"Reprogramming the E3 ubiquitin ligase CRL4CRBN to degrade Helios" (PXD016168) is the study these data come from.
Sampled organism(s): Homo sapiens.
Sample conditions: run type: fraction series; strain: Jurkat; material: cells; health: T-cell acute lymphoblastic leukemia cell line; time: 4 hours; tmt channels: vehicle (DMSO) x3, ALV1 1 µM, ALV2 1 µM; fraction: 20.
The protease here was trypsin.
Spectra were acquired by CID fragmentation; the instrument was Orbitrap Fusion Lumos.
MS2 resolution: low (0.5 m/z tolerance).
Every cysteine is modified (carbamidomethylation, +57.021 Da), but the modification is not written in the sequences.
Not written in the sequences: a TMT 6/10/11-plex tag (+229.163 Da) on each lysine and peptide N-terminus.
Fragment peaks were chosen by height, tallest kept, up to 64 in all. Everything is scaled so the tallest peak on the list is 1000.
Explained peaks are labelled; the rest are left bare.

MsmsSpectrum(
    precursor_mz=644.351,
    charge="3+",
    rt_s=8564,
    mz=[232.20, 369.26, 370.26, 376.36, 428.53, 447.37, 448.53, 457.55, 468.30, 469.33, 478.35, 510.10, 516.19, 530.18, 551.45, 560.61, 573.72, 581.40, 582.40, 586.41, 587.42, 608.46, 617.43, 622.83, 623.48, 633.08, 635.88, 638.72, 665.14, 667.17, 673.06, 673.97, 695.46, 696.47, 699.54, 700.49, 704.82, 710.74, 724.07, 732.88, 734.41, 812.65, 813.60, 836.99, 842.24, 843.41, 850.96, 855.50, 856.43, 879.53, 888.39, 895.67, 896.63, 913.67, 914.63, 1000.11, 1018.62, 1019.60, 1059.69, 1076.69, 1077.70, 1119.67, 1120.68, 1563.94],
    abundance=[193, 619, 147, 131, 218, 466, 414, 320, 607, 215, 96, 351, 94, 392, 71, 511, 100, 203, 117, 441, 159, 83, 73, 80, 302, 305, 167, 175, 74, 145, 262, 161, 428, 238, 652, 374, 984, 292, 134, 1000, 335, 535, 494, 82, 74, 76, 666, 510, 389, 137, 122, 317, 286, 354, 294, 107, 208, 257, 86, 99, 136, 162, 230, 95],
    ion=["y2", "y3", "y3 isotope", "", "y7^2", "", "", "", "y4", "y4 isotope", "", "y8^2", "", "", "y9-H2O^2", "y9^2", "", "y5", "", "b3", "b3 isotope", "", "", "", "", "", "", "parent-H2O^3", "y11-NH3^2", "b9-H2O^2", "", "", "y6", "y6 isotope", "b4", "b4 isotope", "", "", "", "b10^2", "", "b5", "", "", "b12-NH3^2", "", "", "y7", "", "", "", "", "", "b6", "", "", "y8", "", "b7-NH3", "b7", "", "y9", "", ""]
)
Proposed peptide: QIDLLTYCNLVHGR
Assignment confidence: confident, 99%
Not ruled out: none in contention
Modifications: only the fixed ones; Molecular formula: C82[13C]4H140N23[15N]O24S; Explained intensity: 50%; Bonds covered: 10 of 13; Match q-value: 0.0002; Measured neutral mass: 1930.031 Da